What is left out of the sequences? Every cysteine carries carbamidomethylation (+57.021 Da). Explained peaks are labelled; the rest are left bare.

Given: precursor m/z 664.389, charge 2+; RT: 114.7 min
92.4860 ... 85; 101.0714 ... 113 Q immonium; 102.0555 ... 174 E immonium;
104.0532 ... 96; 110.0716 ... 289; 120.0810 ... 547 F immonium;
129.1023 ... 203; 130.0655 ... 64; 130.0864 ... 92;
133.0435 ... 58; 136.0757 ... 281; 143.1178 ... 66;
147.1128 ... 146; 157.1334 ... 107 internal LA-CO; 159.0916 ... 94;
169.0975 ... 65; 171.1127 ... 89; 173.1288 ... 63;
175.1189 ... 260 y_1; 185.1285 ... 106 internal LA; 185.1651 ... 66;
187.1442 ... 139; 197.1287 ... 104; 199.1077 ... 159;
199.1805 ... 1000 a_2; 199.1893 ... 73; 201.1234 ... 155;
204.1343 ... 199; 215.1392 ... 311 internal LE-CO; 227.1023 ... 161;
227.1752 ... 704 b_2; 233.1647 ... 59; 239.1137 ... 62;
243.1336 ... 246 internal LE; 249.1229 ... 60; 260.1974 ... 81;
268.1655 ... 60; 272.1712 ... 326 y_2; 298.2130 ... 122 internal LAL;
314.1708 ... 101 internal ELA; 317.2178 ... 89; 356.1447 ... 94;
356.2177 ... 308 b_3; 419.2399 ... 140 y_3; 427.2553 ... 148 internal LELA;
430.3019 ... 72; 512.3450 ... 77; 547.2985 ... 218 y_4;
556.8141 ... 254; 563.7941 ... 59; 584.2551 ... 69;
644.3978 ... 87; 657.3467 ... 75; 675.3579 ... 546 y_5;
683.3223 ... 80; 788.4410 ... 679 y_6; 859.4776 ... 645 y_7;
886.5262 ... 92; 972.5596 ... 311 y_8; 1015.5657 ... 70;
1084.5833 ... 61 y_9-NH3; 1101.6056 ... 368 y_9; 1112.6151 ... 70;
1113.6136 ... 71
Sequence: LLELALQQFPR
Probability correct: 0.99
Elemental formula: C62H102N16O16; Calculated mass: 1326.7660 Da; Matched intensity: 64%; Bond coverage: 9 of 10; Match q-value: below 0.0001; Neutral mass: 1326.763 Da; Order taken from the database: none

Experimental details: Source species: Dicentrarchus labrax. Sample conditions: material: liver; time: 85 days of feeding. The proteins had been digested by trypsin. The experiment used Q Exactive as its mass spectrometer.